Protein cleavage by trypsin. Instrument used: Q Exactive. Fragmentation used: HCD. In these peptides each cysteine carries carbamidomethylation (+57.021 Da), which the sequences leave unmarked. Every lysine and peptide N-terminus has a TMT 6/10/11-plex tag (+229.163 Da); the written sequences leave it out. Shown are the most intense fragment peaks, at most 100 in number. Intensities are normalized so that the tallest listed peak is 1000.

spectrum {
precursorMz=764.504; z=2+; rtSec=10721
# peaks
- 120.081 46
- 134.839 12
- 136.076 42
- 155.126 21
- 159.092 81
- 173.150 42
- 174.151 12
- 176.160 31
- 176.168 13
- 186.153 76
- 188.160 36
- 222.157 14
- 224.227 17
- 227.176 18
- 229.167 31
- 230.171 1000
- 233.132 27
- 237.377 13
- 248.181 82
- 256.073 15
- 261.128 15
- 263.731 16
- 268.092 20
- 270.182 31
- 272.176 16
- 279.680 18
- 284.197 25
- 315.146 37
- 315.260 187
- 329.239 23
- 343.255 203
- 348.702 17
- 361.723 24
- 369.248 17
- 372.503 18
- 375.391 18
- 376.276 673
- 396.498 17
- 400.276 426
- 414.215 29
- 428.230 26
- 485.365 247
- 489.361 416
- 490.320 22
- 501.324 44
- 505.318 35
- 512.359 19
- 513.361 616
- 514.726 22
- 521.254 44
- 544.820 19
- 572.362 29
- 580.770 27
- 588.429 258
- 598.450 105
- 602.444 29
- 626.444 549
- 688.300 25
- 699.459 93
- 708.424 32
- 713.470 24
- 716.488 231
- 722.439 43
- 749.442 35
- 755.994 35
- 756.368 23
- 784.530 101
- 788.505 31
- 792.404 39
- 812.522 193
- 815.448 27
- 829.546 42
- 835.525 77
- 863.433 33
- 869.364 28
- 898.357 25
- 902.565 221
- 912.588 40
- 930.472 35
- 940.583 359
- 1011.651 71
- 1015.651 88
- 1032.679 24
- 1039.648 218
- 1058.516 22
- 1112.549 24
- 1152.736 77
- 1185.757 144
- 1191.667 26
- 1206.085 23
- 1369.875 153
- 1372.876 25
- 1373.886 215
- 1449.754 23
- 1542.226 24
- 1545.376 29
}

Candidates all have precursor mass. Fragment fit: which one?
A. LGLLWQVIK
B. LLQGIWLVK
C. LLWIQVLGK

LGLLWQVIK, labeled A. The b and y ion matches total 15 for A, 6 for B and 4 for C.

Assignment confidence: 0.99
Explained peaks:
230.171: tag ion
376.276: y1
513.361: b3
626.444: b4
400.276: b2
489.361: y2
940.583: b6
588.429: y3
485.365: a3
716.488: y4
902.565: y5
1039.648: b7
343.255: b1
812.522: b5
315.260: a1
1185.757: y8
598.450: a4
784.530: a5
699.459: y4-NH3
1015.651: y6
159.092: immonium W
1152.736: b8
1011.651: a7
912.588: a6
315.146: internal WQ
755.994: precursor-NH3 2+
414.215: internal WQV
428.230: internal LWQ
284.197: internal GLL
227.176: internal LL